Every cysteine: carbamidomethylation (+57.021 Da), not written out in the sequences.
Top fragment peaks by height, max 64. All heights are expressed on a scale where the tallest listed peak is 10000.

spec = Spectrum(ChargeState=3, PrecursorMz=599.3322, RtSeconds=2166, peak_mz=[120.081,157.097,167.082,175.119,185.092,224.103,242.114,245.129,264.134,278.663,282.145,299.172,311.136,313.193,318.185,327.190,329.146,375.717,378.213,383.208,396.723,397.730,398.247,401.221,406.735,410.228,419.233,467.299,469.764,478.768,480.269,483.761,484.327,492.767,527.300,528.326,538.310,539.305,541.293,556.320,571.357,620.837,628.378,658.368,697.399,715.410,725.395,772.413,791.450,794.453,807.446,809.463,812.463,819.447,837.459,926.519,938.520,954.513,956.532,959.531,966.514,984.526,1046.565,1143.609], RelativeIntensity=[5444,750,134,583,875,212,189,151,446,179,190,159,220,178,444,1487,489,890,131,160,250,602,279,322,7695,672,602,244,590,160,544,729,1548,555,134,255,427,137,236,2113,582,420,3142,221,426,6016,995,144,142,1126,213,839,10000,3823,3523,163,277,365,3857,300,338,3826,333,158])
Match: GALRASPPSFPSGSPVLR
Probability correct: 99%
Calculated mass: 1794.9741 Da | Error: +0.4 ppm | Measured neutral mass: 1794.975 Da
Marked peaks:
ion	m/z
immonium F	120.081
internal SP-CO	157.097
internal SP-H2O	167.082
y_1	175.119
internal SP	185.092
internal PSG-H2O	224.103
internal PSG	242.114
internal FP	245.129
internal SPP-H2O	264.134
b_6++	278.663
internal SPP	282.145
b_7-H2O++	318.185
b_7++	327.190
internal PSGS	329.146
b_8++	375.717
y_8-H2O++	397.730
b_4	398.247
y_8++	406.735
b_9-H2O++	410.228
b_9++	419.233
y_4-NH3	467.299
y_9++	480.269
b_10-H2O++	483.761
y_4	484.327
b_10++	492.767
a_6	528.326
b_6-H2O	538.310
b_11++	541.293
b_6	556.320
y_5	571.357
y_12++	620.837
y_6	628.378
y_7-H2O	697.399
y_7	715.410
y_8-H2O	794.453
a_9	809.463
y_8	812.463
b_9-H2O	819.447
b_9	837.459
a_10	956.532
y_9	959.531
b_10-H2O	966.514
b_10	984.526
y_10	1046.565
y_11	1143.609

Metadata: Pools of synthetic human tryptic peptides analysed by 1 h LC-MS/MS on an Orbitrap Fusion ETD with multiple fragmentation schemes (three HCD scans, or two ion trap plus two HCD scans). Experimental condition: run type: standard. For these spectra the fragmentation method was HCD. These are synthetic peptides, not a digest.